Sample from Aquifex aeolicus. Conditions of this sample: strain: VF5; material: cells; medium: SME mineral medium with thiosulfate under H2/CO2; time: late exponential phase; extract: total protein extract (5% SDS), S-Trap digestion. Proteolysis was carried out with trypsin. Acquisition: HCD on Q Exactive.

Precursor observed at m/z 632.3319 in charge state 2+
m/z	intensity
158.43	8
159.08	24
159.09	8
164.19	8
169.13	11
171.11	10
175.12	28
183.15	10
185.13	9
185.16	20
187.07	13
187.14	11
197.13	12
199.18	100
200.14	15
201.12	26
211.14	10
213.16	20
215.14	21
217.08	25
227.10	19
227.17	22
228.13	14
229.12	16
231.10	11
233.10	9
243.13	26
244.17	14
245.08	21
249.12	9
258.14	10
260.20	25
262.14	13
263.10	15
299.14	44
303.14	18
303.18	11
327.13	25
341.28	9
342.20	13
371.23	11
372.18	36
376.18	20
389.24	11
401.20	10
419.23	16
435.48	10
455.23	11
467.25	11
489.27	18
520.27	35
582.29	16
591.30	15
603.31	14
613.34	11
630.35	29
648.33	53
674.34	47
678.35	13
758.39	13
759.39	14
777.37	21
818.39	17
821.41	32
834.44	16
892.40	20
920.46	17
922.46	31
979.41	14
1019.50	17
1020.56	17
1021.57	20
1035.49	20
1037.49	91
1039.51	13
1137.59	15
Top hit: LLDTFANLNDK
Match confidence: very high, 99%
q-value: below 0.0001; Protein: DNA repair protein RecN (recN, O66834)
Labelled peaks: {"a2": 199.18, "y9": 1037.49, "y6": 674.34, "y7": 821.41, "y8": 922.46, "b2": 227.17, "y3": 376.18, "y4": 489.27, "y5": 603.31, "b3": 342.20, "y2": 262.14}
Looks chimeric with: YYVGVFDASDEGATSNAK, 3+, precursor 631.95. Ions: b2 327.13, y4 419.23, y5 520.27, b5 582.29, y6 591.30, y7 648.33, y8 777.37, y9 892.40